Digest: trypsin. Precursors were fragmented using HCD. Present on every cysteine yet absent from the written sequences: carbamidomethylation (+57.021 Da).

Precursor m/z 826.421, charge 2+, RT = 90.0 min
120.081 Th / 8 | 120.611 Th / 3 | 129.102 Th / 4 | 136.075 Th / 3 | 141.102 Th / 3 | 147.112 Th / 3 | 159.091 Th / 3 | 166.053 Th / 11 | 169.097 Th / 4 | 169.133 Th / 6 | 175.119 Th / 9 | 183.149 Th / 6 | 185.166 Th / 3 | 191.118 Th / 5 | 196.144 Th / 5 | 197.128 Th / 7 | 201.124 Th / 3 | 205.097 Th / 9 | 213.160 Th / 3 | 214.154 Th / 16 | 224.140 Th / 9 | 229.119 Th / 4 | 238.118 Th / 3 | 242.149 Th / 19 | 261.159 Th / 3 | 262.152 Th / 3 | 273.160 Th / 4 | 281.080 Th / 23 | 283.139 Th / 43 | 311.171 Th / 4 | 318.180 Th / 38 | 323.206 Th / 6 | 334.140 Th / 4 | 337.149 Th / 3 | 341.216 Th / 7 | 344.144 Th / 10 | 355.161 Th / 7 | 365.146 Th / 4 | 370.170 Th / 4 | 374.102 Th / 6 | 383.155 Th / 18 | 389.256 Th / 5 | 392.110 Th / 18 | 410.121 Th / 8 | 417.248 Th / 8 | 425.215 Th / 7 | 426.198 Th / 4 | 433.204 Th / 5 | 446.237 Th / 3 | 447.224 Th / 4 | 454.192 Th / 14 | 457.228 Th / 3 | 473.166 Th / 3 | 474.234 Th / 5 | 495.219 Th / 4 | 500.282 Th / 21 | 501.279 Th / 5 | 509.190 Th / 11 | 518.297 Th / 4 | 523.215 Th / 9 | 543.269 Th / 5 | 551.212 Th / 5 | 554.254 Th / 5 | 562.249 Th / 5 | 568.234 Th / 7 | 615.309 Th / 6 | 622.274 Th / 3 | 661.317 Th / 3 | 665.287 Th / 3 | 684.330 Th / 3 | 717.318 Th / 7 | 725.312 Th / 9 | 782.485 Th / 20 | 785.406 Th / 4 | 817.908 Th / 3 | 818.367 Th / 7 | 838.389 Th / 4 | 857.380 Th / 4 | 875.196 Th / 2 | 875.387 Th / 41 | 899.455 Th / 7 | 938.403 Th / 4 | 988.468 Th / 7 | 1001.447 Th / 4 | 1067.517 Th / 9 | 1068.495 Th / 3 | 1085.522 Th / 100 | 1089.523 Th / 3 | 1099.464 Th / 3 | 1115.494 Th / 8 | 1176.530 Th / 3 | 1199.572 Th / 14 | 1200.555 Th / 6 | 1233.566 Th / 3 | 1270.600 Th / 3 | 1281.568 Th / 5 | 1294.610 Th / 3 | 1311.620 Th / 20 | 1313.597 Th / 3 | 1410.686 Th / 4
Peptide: QIVPVNYIYENGDK
Reliability: firm
Molecular formula: C75H114N18O24
Calculated mass: 1650.8253 Da
Backbone bonds with an ion: 9 of 13
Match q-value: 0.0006
Observed mass: 1650.827 Da
Specificity: one end was not made by the enzyme
Residues the ladder does not order: Q1-I2, P4-V5, N11-D13
Fragment annotation: y(1) (147.112); y(4) (433.204); y(5) (562.249); y(6) (725.312); y(7) (838.389); y(8) (1001.447); y(9) (1115.494); y(11) (1311.620); y(12) (1410.686); b(2) (242.149); b(3) (341.216); y(1)-H2O (129.102); y(11)-NH3 (1294.610); b(2)-H2O (224.140); b(3)-H2O (323.206); a(2) (214.154); p-NH3^2+ (817.908); Imm-Y (136.075)